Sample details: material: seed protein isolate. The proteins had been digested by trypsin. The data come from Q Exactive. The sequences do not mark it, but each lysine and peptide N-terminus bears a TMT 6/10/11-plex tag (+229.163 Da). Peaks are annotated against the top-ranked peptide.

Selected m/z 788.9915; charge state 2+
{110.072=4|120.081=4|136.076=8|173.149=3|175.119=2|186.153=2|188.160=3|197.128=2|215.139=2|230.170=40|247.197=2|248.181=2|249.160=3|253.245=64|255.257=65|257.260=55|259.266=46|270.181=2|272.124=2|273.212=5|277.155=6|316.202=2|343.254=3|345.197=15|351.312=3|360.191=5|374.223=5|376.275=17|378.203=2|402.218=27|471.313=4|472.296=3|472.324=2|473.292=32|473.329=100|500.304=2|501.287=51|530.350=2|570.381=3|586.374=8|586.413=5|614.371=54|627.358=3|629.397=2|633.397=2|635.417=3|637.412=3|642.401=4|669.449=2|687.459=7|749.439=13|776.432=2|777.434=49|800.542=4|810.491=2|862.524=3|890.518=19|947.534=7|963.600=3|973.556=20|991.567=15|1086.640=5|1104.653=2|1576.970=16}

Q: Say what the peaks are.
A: y1 +K (376.275) | y2 +P (473.329) | y3 +I (586.413) | y4 +T (687.459) | y5 +I (800.542) | y6 +Y (963.600) | b1 +D (345.197) | b2 +G (402.218) | b3 +V (501.287) | b4 +L (614.371) | b5 +Y (777.434) | b6 +I (890.518) | b7 +T (991.567) | b8 +I (1104.653) | y4-H2O (669.449) | b7-H2O (973.556) | b8-H2O (1086.640) | a2 (374.223) | a3 (473.292) | a4 (586.374) | a5 (749.439) | a6 (862.524) | p (1576.970) | int. IT-H2O (197.128) | int. IT (215.139) | int. LY-CO (249.160) | int. GVL (270.181) | int. LY (277.155) | int. YIT-H2O (360.191) | int. YIT (378.203) | Y immonium (136.076) | cleaved tag (230.170)

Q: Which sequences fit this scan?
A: DGVLYITIPK - 99%

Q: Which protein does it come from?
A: Small heat shock protein, chloroplastic (HSP21, P09886, Pisum sativum), residues 210 to 219; number of other genes with the same peptide: 5.

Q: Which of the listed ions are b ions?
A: b1, b2, b3, b4, b5, b6, b7 and b8.

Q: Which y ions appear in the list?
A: y1, y2, y3, y4, y5 and y6.

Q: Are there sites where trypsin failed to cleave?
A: No.